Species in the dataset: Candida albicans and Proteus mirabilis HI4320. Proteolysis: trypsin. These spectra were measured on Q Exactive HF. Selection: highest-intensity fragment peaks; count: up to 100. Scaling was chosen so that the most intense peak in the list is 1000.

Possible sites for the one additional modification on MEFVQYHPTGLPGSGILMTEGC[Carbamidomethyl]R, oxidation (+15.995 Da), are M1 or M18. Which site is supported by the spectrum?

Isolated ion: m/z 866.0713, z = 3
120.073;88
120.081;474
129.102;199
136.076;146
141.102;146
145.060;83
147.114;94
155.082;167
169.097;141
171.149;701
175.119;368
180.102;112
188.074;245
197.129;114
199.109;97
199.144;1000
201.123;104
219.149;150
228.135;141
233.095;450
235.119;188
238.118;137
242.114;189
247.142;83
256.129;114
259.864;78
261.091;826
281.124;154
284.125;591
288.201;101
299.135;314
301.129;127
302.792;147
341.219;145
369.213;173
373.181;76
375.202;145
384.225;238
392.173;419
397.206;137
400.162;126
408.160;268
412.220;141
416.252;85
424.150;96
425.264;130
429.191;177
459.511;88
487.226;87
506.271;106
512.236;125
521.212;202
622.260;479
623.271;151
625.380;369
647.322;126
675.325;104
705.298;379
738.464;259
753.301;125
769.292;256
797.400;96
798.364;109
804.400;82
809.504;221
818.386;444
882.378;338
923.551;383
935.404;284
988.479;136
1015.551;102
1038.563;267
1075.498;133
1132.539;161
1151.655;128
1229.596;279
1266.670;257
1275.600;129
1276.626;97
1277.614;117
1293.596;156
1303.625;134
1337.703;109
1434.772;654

The site is M18, and the peptide is written MEFVQYHPTGLPGSGILM[Oxidation]TEGC[Carbamidomethyl]R. Ion(s) b2 at 261.091, y7 at 882.378 and b7 at 935.404: match for M18, no match for M1.

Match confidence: 0.98
Labelled peaks:
  120.081 imm. F
  136.076 imm. Y
  175.119 y1
  188.074 y3-NH3++
  233.095 a2
  238.118 internal PTG-H2O
  242.114 internal PGS
  256.129 internal PTG
  261.091 b2
  299.135 internal PGSG
  369.213 internal PTGL
  375.202 internal FVQ
  392.173 y3
  408.160 b3
  412.220 internal PGSGI
  429.191 internal QYH
  521.212 y4
  622.260 y5
  705.298 y6-CH4SO
  769.292 y6
  798.364 b6
  818.386 y7-CH4SO
  882.378 y7
  935.404 b7
  1132.539 y11-CH4SO
  1229.596 y12-CH4SO
  1275.600 y12-H2O
  1293.596 y12
  1303.625 b11